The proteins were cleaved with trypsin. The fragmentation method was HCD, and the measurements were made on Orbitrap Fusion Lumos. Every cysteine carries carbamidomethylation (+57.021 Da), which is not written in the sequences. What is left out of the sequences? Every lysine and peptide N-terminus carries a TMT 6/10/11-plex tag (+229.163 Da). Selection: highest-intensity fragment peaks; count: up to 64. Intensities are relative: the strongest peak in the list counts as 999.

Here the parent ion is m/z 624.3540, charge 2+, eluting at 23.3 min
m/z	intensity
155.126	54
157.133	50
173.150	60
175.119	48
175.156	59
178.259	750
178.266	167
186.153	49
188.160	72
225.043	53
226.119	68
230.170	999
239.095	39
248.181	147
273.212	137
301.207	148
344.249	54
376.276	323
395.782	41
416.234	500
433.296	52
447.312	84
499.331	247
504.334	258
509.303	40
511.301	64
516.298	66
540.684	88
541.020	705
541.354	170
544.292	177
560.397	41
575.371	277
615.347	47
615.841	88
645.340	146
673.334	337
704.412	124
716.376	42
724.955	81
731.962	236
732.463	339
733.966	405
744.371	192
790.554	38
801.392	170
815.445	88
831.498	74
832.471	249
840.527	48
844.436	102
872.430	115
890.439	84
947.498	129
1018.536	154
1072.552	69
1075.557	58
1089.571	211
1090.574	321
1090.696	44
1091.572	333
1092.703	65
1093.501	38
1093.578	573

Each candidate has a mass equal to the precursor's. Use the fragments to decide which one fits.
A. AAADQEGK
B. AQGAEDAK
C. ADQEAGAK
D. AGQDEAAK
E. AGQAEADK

C - ADQEAGAK.

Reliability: 99%
Assignments:
230.170  whole tag
416.234  b2
673.334  b4
376.276  y1
575.371  y4
504.334  y3
832.471  y6
744.371  b5
544.292  b3
801.392  b6
301.207  b1
645.340  a4
273.212  a1
947.498  y7
704.412  y5
872.430  b7
844.436  a7
815.445  y6-NH3
615.841  prec-NH3++
447.312  y2
516.298  a3
615.347  prec-H2O++
716.376  a5